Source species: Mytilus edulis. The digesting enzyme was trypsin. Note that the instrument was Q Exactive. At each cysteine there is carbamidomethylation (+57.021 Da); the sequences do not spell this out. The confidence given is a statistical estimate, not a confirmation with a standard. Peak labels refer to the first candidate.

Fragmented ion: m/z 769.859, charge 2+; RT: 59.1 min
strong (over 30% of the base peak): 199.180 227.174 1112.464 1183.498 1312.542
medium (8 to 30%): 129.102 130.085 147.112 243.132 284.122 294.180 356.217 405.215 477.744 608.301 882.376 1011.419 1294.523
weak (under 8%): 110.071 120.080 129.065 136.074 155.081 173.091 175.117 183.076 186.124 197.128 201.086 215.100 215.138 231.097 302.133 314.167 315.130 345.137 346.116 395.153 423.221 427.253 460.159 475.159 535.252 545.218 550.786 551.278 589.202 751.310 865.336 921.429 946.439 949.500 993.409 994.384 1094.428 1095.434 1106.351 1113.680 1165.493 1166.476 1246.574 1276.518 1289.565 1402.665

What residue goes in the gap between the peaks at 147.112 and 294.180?
Gap: 147.068 | Match: phenylalanine (F) | Residue mass: 147.068

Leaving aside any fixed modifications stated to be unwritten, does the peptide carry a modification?
The answer is no.

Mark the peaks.
F immonium = 120.080; y1-H2O = 129.102; y1-NH3 = 130.085; y1 = 147.112; int AT-H2O = 155.081; int AT = 173.091; int EA-H2O = 183.076; a2 = 199.180; int EA = 201.086; int IE-CO = 215.138; b2 = 227.174; int TE = 231.097; int IE = 243.132; int EAT-H2O = 284.122; y2 = 294.180; int EAT = 302.133; int IEA = 314.167; int GQE = 315.130; int TEN = 345.137; int CGQ = 346.116; b3 = 356.217; y3-H2O = 405.215; y3 = 423.221; b4 = 427.253; int NCGQ = 460.159; int CGQE = 475.159; y4 = 551.278; y5 = 608.301; y6-NH3 = 751.310; y7 = 882.376; y8-H2O = 993.409; y8-NH3 = 994.384; y8 = 1011.419; y9-NH3 = 1095.434; y9 = 1112.464; y10-H2O = 1165.493; y10-NH3 = 1166.476; y10 = 1183.498; y11-H2O = 1294.523; y11 = 1312.542

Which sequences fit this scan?
LIEATENCGQEFK [confident, 99%]

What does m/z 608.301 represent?
The signal at m/z 608.301 is annotated y5: the last 5 residues (GQEFK), charge 1+.

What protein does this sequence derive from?
monoamine oxidase (MEDL_58227, A0A8S3UL00), residues 301 to 313; it is shared, with other genes numbering 1.